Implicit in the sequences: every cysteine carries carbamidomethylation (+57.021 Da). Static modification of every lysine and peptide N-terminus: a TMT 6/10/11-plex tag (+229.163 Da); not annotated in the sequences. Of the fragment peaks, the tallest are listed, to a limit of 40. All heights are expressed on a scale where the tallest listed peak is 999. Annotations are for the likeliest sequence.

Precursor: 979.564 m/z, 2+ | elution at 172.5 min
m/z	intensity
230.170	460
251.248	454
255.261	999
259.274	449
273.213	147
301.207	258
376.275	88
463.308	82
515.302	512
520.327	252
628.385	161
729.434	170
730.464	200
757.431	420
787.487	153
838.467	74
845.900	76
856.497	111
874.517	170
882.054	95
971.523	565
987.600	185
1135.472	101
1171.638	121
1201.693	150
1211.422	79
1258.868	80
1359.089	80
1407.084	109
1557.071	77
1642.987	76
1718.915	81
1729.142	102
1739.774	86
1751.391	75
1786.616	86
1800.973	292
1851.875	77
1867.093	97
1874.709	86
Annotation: 376.275 y(1) +K | 463.308 y(2) +S | 520.327 y(3) +G | 730.464 y(5) +PL | 787.487 y(6) +G | 874.517 y(7) +S | 987.600 y(8) +L | 1201.693 y(10) +VD | 301.207 b(1) +A | 515.302 b(3) +VD | 628.385 b(4) +L | 757.431 b(5) +E | 856.497 b(6) +V | 971.523 b(7) +D | 1171.638 b(9) +LS | 273.213 a(1) | 729.434 a(5) | 230.170 tag ion
Interpretation: AVDLEVDLSGPLGSK (confidence 99%)
Monoisotopic mass: 1957.1138 Da; Intensity explained: 53%; Cleavages seen: 12 of 14; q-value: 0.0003; Measured neutral mass: 1957.113 Da

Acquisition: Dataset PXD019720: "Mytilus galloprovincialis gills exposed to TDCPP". The origin of the sample is Mytilus galloprovincialis. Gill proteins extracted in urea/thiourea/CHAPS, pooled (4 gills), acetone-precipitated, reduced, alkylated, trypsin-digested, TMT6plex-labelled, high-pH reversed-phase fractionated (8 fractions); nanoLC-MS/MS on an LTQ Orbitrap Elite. Sample conditions: run type: fraction series; material: gills; mixed conditions: control, solvent control (acetone) and TDCPP 10 µg/L at 7 and 28 days; extract: high pH reversed-phase peptide fraction; fraction: fraction 4. The proteins were cleaved with trypsin. Instrument | LTQ Orbitrap Elite.